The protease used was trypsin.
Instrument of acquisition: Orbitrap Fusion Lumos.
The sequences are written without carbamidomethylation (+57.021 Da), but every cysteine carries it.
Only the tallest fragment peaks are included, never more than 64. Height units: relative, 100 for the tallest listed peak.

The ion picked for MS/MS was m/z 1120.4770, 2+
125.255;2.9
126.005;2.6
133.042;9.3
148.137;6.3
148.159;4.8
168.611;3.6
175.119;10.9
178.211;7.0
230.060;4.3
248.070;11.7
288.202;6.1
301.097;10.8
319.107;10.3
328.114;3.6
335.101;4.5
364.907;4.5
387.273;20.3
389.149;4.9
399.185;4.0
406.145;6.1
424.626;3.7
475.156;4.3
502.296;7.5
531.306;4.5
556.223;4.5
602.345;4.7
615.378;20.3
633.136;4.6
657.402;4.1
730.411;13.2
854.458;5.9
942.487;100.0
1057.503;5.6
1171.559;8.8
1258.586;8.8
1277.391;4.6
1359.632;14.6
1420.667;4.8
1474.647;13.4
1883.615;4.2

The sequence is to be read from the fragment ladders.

Precursor at m/z 1120.4770 and 2+, hence neutral mass 2238.939 Da.

Reading the y ions from the C-terminus, with water plus a proton (19.018) as the start:
y1 175.119: +156.101 = R
y2 288.202: +113.083 = L/I
y3 387.273: +99.071 = V
y4 502.296: +115.023 = D
y5 615.378: +113.082 = L/I
y6 730.411: +115.033 = D
y8 942.487: +212.076 = a gap consistent with D + P
y9 1057.503: +115.016 = D
y10 1171.559: +114.056 = N
y11 1258.586: +87.027 = S
y12 1359.632: +101.046 = T
y13 1474.647: +115.015 = D
Interval from the last y ion to the full peptide (MH+): 765.30 = an open gap

b series, read from the N-terminus, starting from a proton (1.007):
b2 248.070: +247.063 = a gap consistent with C(+57.02) + S
b3 319.107: +71.037 = A
b4 406.145: +87.038 = S

The complement of y 1474.647 lies 360.16 from b 406.145: an open gap

Combined: [247.063]AS[360.16]DTSND[212.076]DLDVLR. These steps give only the mass of each gap. Read L as L or I.

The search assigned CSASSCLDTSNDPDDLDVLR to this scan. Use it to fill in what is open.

C[Carbamidomethyl]S weighs 247.063, for the gap of 247.063.
SC[Carbamidomethyl]L weighs 360.147, for the gap of 360.16.
PD weighs 212.080, for the gap of 212.076.
The whole peptide comes to 2238.937 Da, against 2238.939 measured.

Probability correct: 99%
Labelled peaks: 175.119 = y1 +R, 288.202 = y2 +L, 387.273 = y3 +V, 502.296 = y4 +D, 615.378 = y5 +L, 730.411 = y6 +D, 942.487 = y8 +PD, 1057.503 = y9 +D, 1171.559 = y10 +N, 1258.586 = y11 +S, 1359.632 = y12 +T, 1474.647 = y13 +D, 248.070 = b2 +CS, 319.107 = b3 +A, 406.145 = b4 +S, 230.060 = b2-H2O, 301.097 = b3-H2O, 475.156 = b5-H2O, 133.042 = a1, 328.114 = internal DPD, 335.101 = internal SSC, 389.149 = internal CLD, 556.223 = internal PDDLD